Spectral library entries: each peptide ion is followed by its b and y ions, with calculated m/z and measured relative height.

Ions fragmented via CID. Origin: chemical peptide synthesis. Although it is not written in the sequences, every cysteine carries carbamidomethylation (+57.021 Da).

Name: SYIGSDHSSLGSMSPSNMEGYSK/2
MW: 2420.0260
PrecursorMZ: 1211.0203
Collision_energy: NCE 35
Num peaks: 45
397.21 33 y_3
421.21 11 b_4
454.23 311 y_4
583.27 178 y_5
596.27 22 b_12++
623.27 22 b_6
714.31 522 y_6
744.33 22 y_14++
760.33 200 b_7
797.35 22 b_16++
828.36 133 y_7
831.36 22 y_16++
847.36 255 b_8
854.37 22 b_17++
899.89 166 y_17++
915.39 133 y_8
934.39 155 b_9
957.40 89 y_18++
984.41 33 b_19++
1000.92 111 y_19++
1012.44 943 y_9
1029.43 999 y_20++
1047.47 433 b_10
1085.97 833 y_21++
1094.45 78 b_21++
1099.47 599 y_10
1104.50 211 b_11
1137.97 55 b_22++
1167.50 67 y_22++
1191.53 122 b_12
1230.51 166 y_11
1317.54 178 y_12
1322.57 400 b_13
1374.57 688 y_13
1409.60 688 b_14
1487.65 200 y_14
1506.65 33 b_15
1574.68 311 y_15
1593.68 78 b_16
1661.71 344 y_16
1707.73 366 b_17
1798.77 155 y_17
1838.77 189 b_18
1913.80 44 y_18
1967.81 322 b_19

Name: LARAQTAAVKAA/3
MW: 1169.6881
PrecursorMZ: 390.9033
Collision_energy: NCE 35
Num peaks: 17
185.13 48 b_2
230.15 71 y_5++
265.67 71 y_6++
270.67 71 b_5++
289.19 71 y_3
316.19 71 y_7++
321.19 119 b_6++
356.71 357 b_7++
459.29 999 y_5
493.79 166 y_10++
529.31 119 y_11++
530.33 238 y_6
540.33 95 b_5
541.33 71 b_11++
631.38 71 y_7
641.37 71 b_6
712.41 24 b_7

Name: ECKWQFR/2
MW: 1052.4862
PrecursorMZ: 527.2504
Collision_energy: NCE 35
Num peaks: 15
175.12 100 y_1
290.08 110 b_2
302.63 10 b_4++
322.19 300 y_2
382.71 270 y_5++
418.18 40 b_3
440.19 80 b_6++
450.25 529 y_3
462.73 969 y_6++
604.25 70 b_4
636.33 999 y_4
732.31 20 b_5
764.42 310 y_5
879.38 30 b_6
924.45 20 y_6

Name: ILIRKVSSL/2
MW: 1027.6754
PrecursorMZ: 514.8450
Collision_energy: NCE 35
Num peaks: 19
219.13 80 y_2
227.18 130 b_2
306.17 40 y_3
340.26 10 b_3
345.22 20 y_6++
362.27 70 b_6++
401.76 200 y_7++
405.78 80 b_7++
449.30 180 b_8++
458.30 999 y_8++
496.36 190 b_4
533.33 40 y_5
624.46 120 b_5
689.43 110 y_6
723.52 380 b_6
802.51 310 y_7
810.56 80 b_7
897.59 30 b_8
915.60 70 y_8

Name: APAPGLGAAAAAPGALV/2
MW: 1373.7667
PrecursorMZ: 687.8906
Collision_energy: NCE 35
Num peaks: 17
231.17 30 y_2
240.13 20 b_3
456.28 779 y_5
507.29 20 b_6
527.32 260 y_6
598.36 50 y_7
635.35 30 b_8
669.39 50 y_8
706.39 60 b_9
740.43 20 y_9
777.43 70 b_10
848.46 290 b_11
868.49 20 y_11
919.50 999 b_12
1073.57 10 b_14
1135.65 50 y_14
1144.61 220 b_15

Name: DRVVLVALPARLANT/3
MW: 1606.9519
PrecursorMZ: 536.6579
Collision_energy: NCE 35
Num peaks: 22
234.11 50 y_2
341.72 20 b_6++
371.71 460 y_7++
377.23 410 b_7++
418.23 10 y_4
428.26 60 y_8++
433.78 999 b_8++
463.77 20 y_9++
482.30 40 b_9++
517.82 30 b_10++
574.33 10 y_5
583.36 20 b_5
595.87 40 b_11++
645.37 20 y_6
652.41 100 b_12++
682.42 50 b_6
687.93 649 b_13++
742.42 819 y_7
744.95 190 b_14++
753.46 400 b_7
855.50 20 y_8
866.55 250 b_8

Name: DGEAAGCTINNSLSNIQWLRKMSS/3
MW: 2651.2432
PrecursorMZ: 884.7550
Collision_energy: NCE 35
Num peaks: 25
302.10 20 b_3
373.14 40 b_4
444.17 60 b_5
501.19 20 b_6
518.27 10 y_8++
608.32 20 y_5
661.22 30 b_7
675.35 40 y_11++
721.40 60 y_6
731.90 30 y_12++
762.27 60 b_8
775.41 60 y_13++
832.43 220 y_14++
889.45 10 y_15++
907.48 20 y_7
946.00 140 y_16++
989.40 20 b_10
996.52 290 y_17++
1035.54 20 y_8
1076.54 230 y_18++
1101.02 10 b_20++
1105.05 999 y_19++
1140.56 470 y_20++
1176.08 200 y_21++
1230.59 10 b_22++